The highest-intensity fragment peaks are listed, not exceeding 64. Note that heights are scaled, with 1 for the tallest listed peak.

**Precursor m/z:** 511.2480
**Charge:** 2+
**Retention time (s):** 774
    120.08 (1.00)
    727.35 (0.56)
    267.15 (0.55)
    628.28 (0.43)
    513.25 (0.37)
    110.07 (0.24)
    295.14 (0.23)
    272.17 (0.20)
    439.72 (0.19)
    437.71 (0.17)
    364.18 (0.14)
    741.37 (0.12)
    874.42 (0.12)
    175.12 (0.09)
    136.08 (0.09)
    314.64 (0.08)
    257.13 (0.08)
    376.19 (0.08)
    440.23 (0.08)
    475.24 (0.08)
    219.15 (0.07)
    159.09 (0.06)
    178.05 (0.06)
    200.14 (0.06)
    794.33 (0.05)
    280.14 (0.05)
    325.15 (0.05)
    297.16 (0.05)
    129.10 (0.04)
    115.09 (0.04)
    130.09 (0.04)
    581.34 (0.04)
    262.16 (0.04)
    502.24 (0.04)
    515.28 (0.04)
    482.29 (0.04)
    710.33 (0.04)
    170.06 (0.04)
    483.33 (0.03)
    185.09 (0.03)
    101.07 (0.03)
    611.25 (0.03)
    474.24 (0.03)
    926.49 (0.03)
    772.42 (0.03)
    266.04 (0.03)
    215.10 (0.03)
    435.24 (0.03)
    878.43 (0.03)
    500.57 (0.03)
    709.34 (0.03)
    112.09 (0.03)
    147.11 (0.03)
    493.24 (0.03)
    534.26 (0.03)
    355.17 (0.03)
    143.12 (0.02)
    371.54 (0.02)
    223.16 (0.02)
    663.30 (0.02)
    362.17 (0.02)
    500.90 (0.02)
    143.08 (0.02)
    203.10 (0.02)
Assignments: 175.12 is y1+ +R | 376.19 is y3+ +NS | 513.25 is y4+ +H | 257.13 is y4++ | 628.28 is y5+ +D | 314.64 is y5++ | 727.35 is y6+ +V | 364.18 is y6++ | 874.42 is y7+ +F | 437.71 is y7++ | 295.14 is b2+ +FF | 611.25 is y5-NH3+ | 709.34 is y6-H2O+ | 710.33 is y6-NH3+ | 355.17 is y6-H2O++ | 267.15 is a2+ | 502.24 is precursor-H2O++ | 215.10 is internal VD | 362.17 is internal FVD | 110.07 is imm. H | 112.09 is imm. R-NH3 | 120.08 is imm. F
Candidates: {"FFVDHNSR": "confident"}
Modifications: none; Elemental formula: C46H64N14O13; Share of listed intensity explained: 68%; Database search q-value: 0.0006; Specificity: one end was not made by the enzyme; Order not shown by the fragments: N6-S7

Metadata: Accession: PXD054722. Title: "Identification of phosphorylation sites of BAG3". The sample material stems from Homo sapiens. Enzyme used for proteolysis: trypsin. Spectra from Q Exactive, fragmentation method HCD.